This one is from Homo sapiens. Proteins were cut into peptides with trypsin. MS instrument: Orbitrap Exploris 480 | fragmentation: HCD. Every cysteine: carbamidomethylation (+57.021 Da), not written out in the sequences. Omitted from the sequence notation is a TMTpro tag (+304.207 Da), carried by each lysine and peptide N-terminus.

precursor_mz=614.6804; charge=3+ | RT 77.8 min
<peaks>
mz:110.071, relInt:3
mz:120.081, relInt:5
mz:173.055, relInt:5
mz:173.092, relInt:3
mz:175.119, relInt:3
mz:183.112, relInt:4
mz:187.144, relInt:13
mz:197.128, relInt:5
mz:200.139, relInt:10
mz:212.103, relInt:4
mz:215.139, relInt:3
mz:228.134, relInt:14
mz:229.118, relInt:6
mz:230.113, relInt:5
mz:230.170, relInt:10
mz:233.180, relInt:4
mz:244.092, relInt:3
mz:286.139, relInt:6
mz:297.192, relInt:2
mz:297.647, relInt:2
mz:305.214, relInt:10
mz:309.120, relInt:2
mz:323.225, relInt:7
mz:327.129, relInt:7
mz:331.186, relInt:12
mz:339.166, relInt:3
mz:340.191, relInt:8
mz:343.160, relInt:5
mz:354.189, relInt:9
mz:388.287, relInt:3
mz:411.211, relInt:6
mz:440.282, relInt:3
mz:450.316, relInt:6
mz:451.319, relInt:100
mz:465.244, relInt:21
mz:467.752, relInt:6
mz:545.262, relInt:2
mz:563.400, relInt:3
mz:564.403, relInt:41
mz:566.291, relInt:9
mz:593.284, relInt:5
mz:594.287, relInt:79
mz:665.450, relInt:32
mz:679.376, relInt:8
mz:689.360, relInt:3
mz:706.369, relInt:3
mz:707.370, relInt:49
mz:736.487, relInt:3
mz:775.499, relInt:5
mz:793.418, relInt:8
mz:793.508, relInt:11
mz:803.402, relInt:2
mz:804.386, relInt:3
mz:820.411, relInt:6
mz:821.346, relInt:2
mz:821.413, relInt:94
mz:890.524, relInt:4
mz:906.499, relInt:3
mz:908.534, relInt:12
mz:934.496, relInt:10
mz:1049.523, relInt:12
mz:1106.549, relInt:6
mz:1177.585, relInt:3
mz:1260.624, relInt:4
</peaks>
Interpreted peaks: 451.319 = y1, 564.403 = y2, 665.450 = y3, 736.487 = y4, 793.508 = y5, 908.534 = y6, 465.244 = b1, 594.287 = b2, 707.370 = b3, 821.413 = b4, 934.496 = b5, 1049.523 = b6, 1106.549 = b7, 1177.585 = b8, 775.499 = y5-H2O, 890.524 = y6-H2O, 689.360 = b3-H2O, 803.402 = b4-H2O, 804.386 = b4-NH3, 1260.624 = b9-H2O, 566.291 = a2, 679.376 = a3, 793.418 = a4, 906.499 = a5, 173.055 = N[+0.9840]G internal, 173.092 = AT internal, 187.144 = TL-CO internal, 197.128 = TL-H2O internal, 200.139 = IN-CO internal, 212.103 = GAT-H2O internal, 215.139 = TL internal, 228.134 = IN internal, 229.118 = IN[+0.9840] internal, 230.113 = GAT internal, 244.092 = N[+0.9840]GA internal, 286.139 = IN[+0.9840]G internal, 343.160 = NIN[+0.9840] internal, 305.214 = whole tag
Hits:
1) CEININ[+0.9840]GATLK (very high)
Mods: deamidation on N6; Molecular formula: C67[13C]14H138N16[15N]4O25S; Precursor mass error: -1.1 ppm; Share of listed intensity explained: 83%; Cleavages seen: 10 of 10; Source protein: Fibrillin-1 (FBN1, P35555); Residues: 862-872; Organism: Homo sapiens; Neutral mass: 1841.019 Da